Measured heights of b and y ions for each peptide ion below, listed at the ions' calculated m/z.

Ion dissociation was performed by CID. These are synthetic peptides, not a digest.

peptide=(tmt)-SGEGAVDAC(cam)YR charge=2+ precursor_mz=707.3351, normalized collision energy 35
1) picco 317.202 int. 3 <b1>
2) picco 338.182 int. 2 <y2>
3) picco 374.224 int. 2 <b2>
4) picco 498.213 int. 2 <y3>
5) picco 503.266 int. 15 <b3>
6) picco 560.288 int. 4 <b4>
7) picco 569.250 int. 100 <y4>
8) picco 631.325 int. 13 <b5>
9) picco 684.277 int. 5 <y5>
10) picco 730.393 int. 9 <b6>
11) picco 783.345 int. 3 <y6>
12) picco 845.420 int. 91 <b7>
13) picco 854.383 int. 2 <y7>
14) picco 911.404 int. 17 <y8>
15) picco 916.457 int. 7 <b8>
16) picco 1040.447 int. 2 <y9>
17) picco 1076.488 int. 7 <b9>
18) picco 1097.468 int. 6 <y10>
19) picco 1239.551 int. 4 <b10>

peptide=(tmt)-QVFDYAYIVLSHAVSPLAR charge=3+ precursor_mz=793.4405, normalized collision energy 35
1) picco 246.156 int. 1 <y2>
2) picco 272.166 int. 2 <y5^2+>
3) picco 321.700 int. 1 <y6^2+>
4) picco 358.229 int. 3 <b1>
5) picco 359.240 int. 2 <y3>
6) picco 425.748 int. 19 <y8^2+>
7) picco 456.293 int. 14 <y4>
8) picco 457.297 int. 5 <b2>
9) picco 469.264 int. 8 <y9^2+>
10) picco 525.806 int. 8 <y10^2+>
11) picco 543.325 int. 26 <y5>
12) picco 575.341 int. 10 <y11^2+>
13) picco 604.366 int. 8 <b3>
14) picco 631.883 int. 6 <y12^2+>
15) picco 642.393 int. 58 <y6>
16) picco 713.430 int. 71 <y7>
17) picco 719.393 int. 29 <b4>
18) picco 748.933 int. 11 <y14^2+>
19) picco 830.464 int. 11 <y15^2+>
20) picco 833.446 int. 13 <b12^2+>
21) picco 850.489 int. 50 <y8>
22) picco 868.964 int. 59 <b13^2+>
23) picco 882.456 int. 8 <b5>
24) picco 887.978 int. 7 <y16^2+>
25) picco 918.498 int. 35 <b14^2+>
26) picco 937.521 int. 47 <y9>
27) picco 953.493 int. 100 <b6>
28) picco 961.512 int. 3 <y17^2+>
29) picco 962.014 int. 12 <b15^2+>
30) picco 1011.046 int. 6 <y18^2+>
31) picco 1050.605 int. 26 <y10>
32) picco 1067.083 int. 17 <b17^2+>
33) picco 1102.601 int. 16 <b18^2+>
34) picco 1116.556 int. 42 <b7>
35) picco 1149.674 int. 12 <y11>
36) picco 1229.640 int. 18 <b8>
37) picco 1262.758 int. 3 <y12>
38) picco 1328.709 int. 13 <b9>
39) picco 1425.821 int. 2 <y13>
40) picco 1441.793 int. 8 <b10>
41) picco 1528.825 int. 6 <b11>

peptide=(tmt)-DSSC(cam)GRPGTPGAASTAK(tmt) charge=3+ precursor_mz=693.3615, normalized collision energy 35
1) picco 345.197 int. 16 <b1>
2) picco 376.276 int. 12 <y1>
3) picco 432.229 int. 9 <b2>
4) picco 446.711 int. 18 <b6^2+>
5) picco 447.313 int. 16 <y2>
6) picco 466.274 int. 9 <y8^2+>
7) picco 495.237 int. 2 <b7^2+>
8) picco 516.798 int. 1 <y9^2+>
9) picco 519.261 int. 4 <b3>
10) picco 523.748 int. 2 <b8^2+>
11) picco 548.361 int. 13 <y3>
12) picco 574.272 int. 7 <b9^2+>
13) picco 593.835 int. 4 <y11^2+>
14) picco 622.798 int. 1 <b10^2+>
15) picco 635.393 int. 22 <y4>
16) picco 651.309 int. 11 <b11^2+>
17) picco 671.886 int. 5 <y12^2+>
18) picco 679.292 int. 100 <b4>
19) picco 686.827 int. 1 <b12^2+>
20) picco 700.396 int. 2 <y13^2+>
21) picco 706.430 int. 12 <y5>
22) picco 722.346 int. 5 <b13^2+>
23) picco 736.313 int. 6 <b5>
24) picco 765.862 int. 5 <b14^2+>
25) picco 777.467 int. 6 <y6>
26) picco 780.412 int. 7 <y14^2+>
27) picco 816.386 int. 7 <b15^2+>
28) picco 823.928 int. 9 <y15^2+>
29) picco 834.488 int. 7 <y7>
30) picco 851.904 int. 9 <b16^2+>
31) picco 867.444 int. 67 <y16^2+>
32) picco 892.414 int. 5 <b6>
33) picco 931.541 int. 30 <y8>
34) picco 1032.589 int. 2 <y9>
35) picco 1147.536 int. 2 <b9>
36) picco 1186.663 int. 14 <y11>

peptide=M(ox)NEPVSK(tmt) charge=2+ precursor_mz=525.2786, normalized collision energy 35
1) picco 262.086 int. 29 <b2>
2) picco 330.218 int. 4 <y4^2+>
3) picco 376.276 int. 10 <y1>
4) picco 391.128 int. 68 <b3>
5) picco 394.739 int. 3 <y5^2+>
6) picco 463.308 int. 27 <y2>
7) picco 488.181 int. 2 <b4>
8) picco 562.376 int. 2 <y3>
9) picco 587.249 int. 12 <b5>
10) picco 659.429 int. 100 <y4>
11) picco 674.281 int. 3 <b6>
12) picco 788.472 int. 6 <y5>

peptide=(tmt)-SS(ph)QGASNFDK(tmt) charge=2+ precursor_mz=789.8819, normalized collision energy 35
1) picco 376.276 int. 6 <y1>
2) picco 740.318 int. 100 <b5>
3) picco 752.414 int. 1 <y4>
4) picco 839.446 int. 2 <y5>
5) picco 967.505 int. 2 <y7>
6) picco 1095.563 int. 2 <y8>
7) picco 1203.488 int. 4 <b9>

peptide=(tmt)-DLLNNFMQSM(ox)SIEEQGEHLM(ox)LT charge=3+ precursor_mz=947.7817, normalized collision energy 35
1) picco 345.197 int. 23 <b1>
2) picco 380.185 int. 2 <y3>
3) picco 458.281 int. 9 <b2>
4) picco 493.269 int. 6 <y4>
5) picco 537.250 int. 2 <y9^2+>
6) picco 571.365 int. 11 <b3>
7) picco 601.772 int. 4 <y10^2+>
8) picco 630.328 int. 8 <y5>
9) picco 658.314 int. 11 <y11^2+>
10) picco 685.408 int. 9 <b4>
11) picco 701.830 int. 15 <y12^2+>
12) picco 759.371 int. 26 <y6>
13) picco 775.347 int. 19 <y13^2+>
14) picco 799.451 int. 34 <b5>
15) picco 816.392 int. 34 <y7>
16) picco 818.863 int. 34 <y14^2+>
17) picco 882.893 int. 17 <y15^2+>
18) picco 1021.947 int. 9 <y17^2+>
19) picco 1073.493 int. 19 <y9>
20) picco 1077.560 int. 17 <b7>
21) picco 1078.969 int. 9 <y18^2+>
22) picco 1135.990 int. 17 <y19^2+>
23) picco 1175.038 int. 42 <b18^2+>
24) picco 1192.532 int. 13 <y20^2+>
25) picco 1202.536 int. 13 <y10>
26) picco 1205.619 int. 21 <b8>
27) picco 1231.580 int. 26 <b19^2+>
28) picco 1249.074 int. 25 <y21^2+>
29) picco 1292.651 int. 11 <b9>
30) picco 1305.098 int. 100 <b20^2+>
31) picco 1315.620 int. 9 <y11>
32) picco 1361.640 int. 2 <b21^2+>
33) picco 1402.652 int. 6 <y12>
34) picco 1439.686 int. 4 <b10>
35) picco 1526.718 int. 2 <b11>
36) picco 1549.687 int. 6 <y13>
37) picco 1639.802 int. 8 <b12>

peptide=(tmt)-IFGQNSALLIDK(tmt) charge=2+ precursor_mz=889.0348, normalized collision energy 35
1) picco 343.254 int. 27 <b1>
2) picco 376.276 int. 100 <y1>
3) picco 490.323 int. 25 <b2>
4) picco 491.303 int. 41 <y2>
5) picco 547.344 int. 12 <b3>
6) picco 604.387 int. 38 <y3>
7) picco 675.403 int. 25 <b4>
8) picco 717.471 int. 45 <y4>
9) picco 789.446 int. 28 <b5>
10) picco 830.555 int. 33 <y5>
11) picco 876.478 int. 12 <b6>
12) picco 901.592 int. 17 <y6>
13) picco 947.515 int. 35 <b7>
14) picco 988.624 int. 29 <y7>
15) picco 1060.599 int. 57 <b8>
16) picco 1102.667 int. 29 <y8>
17) picco 1173.683 int. 48 <b9>
18) picco 1230.725 int. 6 <y9>
19) picco 1286.767 int. 34 <b10>
20) picco 1287.747 int. 49 <y10>
21) picco 1401.794 int. 100 <b11>
22) picco 1434.815 int. 60 <y11>

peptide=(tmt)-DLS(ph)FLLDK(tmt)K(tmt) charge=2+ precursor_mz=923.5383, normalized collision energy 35
1) picco 345.197 int. 5 <b1>
2) picco 376.276 int. 16 <y1>
3) picco 458.281 int. 3 <b2>
4) picco 611.402 int. 6 <y6^2+>
5) picco 625.280 int. 10 <b3>
6) picco 694.901 int. 10 <y7^2+>
7) picco 733.534 int. 60 <y2>
8) picco 735.904 int. 100 <b8^2+>
9) picco 751.443 int. 9 <y8^2+>
10) picco 772.348 int. 3 <b4>
11) picco 848.561 int. 17 <y3>
12) picco 885.432 int. 11 <b5>
13) picco 961.645 int. 5 <y4>
14) picco 998.516 int. 3 <b6>
15) picco 1074.729 int. 4 <y5>
16) picco 1113.543 int. 24 <b7>
17) picco 1221.797 int. 9 <y6>
18) picco 1388.796 int. 1 <y7>
19) picco 1470.801 int. 3 <b8>
20) picco 1501.880 int. 4 <y8>

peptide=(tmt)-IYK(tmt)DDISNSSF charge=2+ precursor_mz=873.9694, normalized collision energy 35
1) picco 343.254 int. 6 <b1>
2) picco 454.193 int. 2 <y4>
3) picco 506.318 int. 3 <b2>
4) picco 541.225 int. 1 <y5>
5) picco 547.318 int. 100 <b5^2+>
6) picco 603.860 int. 17 <b6^2+>
7) picco 647.376 int. 13 <b7^2+>
8) picco 654.309 int. 3 <y6>
9) picco 704.398 int. 44 <b8^2+>
10) picco 747.914 int. 39 <b9^2+>
11) picco 769.336 int. 3 <y7>
12) picco 791.430 int. 26 <b10^2+>
13) picco 863.576 int. 2 <b3>
14) picco 978.602 int. 16 <b4>
15) picco 1093.629 int. 19 <b5>
16) picco 1206.714 int. 8 <b6>
17) picco 1241.621 int. 5 <y9>
18) picco 1293.745 int. 3 <b7>
19) picco 1404.684 int. 13 <y10>
20) picco 1407.788 int. 2 <b8>

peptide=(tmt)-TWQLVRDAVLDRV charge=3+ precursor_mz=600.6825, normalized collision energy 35
1) picco 274.187 int. 13 <y2>
2) picco 502.298 int. 5 <y4>
3) picco 507.308 int. 8 <b6^2+>
4) picco 564.822 int. 28 <b7^2+>
5) picco 578.346 int. 5 <y10^2+>
6) picco 645.356 int. 5 <b3>
7) picco 649.875 int. 15 <b9^2+>
8) picco 672.404 int. 10 <y6>
9) picco 706.417 int. 8 <b10^2+>
10) picco 735.415 int. 5 <y12^2+>
11) picco 758.440 int. 8 <b4>
12) picco 763.930 int. 100 <b11^2+>
13) picco 787.431 int. 8 <y7>
14) picco 857.508 int. 5 <b5>